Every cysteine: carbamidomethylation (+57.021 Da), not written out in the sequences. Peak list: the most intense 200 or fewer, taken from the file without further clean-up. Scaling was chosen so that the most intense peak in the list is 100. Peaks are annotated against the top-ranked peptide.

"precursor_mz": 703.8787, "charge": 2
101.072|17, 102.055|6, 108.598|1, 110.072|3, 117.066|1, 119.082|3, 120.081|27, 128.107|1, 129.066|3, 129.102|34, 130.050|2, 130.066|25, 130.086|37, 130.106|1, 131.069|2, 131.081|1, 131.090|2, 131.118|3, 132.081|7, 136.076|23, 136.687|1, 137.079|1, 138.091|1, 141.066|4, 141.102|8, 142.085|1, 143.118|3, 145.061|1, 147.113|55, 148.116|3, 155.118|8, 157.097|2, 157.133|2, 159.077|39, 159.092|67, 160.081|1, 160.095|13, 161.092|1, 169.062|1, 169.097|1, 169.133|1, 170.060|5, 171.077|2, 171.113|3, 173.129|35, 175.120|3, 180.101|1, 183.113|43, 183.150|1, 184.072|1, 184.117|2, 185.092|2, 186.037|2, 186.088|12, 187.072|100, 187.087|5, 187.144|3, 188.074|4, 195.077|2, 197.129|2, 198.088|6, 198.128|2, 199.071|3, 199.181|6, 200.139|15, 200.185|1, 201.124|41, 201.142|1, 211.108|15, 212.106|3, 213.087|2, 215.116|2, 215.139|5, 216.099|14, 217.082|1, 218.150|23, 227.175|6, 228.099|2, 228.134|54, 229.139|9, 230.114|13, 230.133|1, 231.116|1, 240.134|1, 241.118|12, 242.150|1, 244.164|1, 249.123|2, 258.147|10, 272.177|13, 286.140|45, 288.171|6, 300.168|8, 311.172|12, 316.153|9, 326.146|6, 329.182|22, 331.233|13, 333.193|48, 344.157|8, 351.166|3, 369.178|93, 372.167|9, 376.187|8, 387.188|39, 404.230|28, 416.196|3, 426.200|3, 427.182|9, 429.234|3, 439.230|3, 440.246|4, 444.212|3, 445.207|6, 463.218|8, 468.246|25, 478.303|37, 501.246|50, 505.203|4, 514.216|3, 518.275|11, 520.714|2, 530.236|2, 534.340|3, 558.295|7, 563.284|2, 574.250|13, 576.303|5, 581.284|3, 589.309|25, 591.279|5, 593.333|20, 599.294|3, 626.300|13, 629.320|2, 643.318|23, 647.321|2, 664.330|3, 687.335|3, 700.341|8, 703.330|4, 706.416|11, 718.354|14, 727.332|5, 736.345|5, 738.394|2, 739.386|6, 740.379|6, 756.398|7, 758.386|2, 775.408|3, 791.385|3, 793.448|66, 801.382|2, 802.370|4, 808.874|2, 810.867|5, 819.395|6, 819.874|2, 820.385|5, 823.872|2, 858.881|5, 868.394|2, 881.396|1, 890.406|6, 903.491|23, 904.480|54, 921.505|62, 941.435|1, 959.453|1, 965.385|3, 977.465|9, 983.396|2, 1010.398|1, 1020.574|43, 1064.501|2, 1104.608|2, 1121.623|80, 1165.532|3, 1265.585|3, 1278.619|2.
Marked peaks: 147.113 -> y1 +K | 218.150 -> y2 +A | 331.233 -> y3 +L | 478.303 -> y4 +F | 593.333 -> y5 +D | 706.416 -> y6 +L | 793.448 -> y7 +S | 921.505 -> y8 +Q | 1020.574 -> y9 +V | 1121.623 -> y10 +T | 187.072 -> b2 +DA | 286.140 -> b3 +V | 387.188 -> b4 +T | 129.102 -> y1-H2O | 130.086 -> y1-NH3 | 200.139 -> y2-H2O | 201.124 -> y2-NH3 | 576.303 -> y5-NH3 | 903.491 -> y8-H2O | 904.480 -> y8-NH3 | 169.062 -> b2-H2O | 369.178 -> b4-H2O | 468.246 -> b5-H2O | 159.077 -> a2 | 258.147 -> a3 | 143.118 -> internal AV-CO | 171.113 -> internal AV | 198.088 -> internal QS-H2O | 216.099 -> internal QS | 228.134 -> internal VQ | 311.172 -> internal TVQ-H2O | 316.153 -> internal SLD | 329.182 -> internal TVQ | 376.187 -> internal LDF | 444.212 -> internal QSLD | 463.218 -> internal SLDF | 101.072 -> immonium Q | 120.081 -> immonium F | 148.116 -> y1 iso1 | 160.081 -> a2 iso1 | 188.074 -> b2 iso1 | 201.142 -> y2-H2O iso1 | 229.139 -> internal VQ iso1
Match: DAVTVQSLDFLAK
Certainty: 99%
PTMs: none
Theoretical neutral mass: 1405.7453 Da
Precursor mass error: -1.7 ppm
Bond coverage: 11 of 12
Protein: T-complex protein 1 subunit delta (Tb10.70.7050, Q38CD4)
Location: 294-306
Species: Trypanosoma brucei
Precursor neutral mass: 1405.743 Da
Stretches of unproven order: D1-A2

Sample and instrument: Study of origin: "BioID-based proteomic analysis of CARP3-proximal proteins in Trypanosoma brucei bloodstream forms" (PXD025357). Sample organism: Trypanosoma brucei. Sample details: material: cells; time: bloodstream form. Digestion enzyme: trypsin. Acquisition was done on Q Exactive. Peaks come from MaxQuant's processed lists, in which most multiply charged fragments are given as 1+.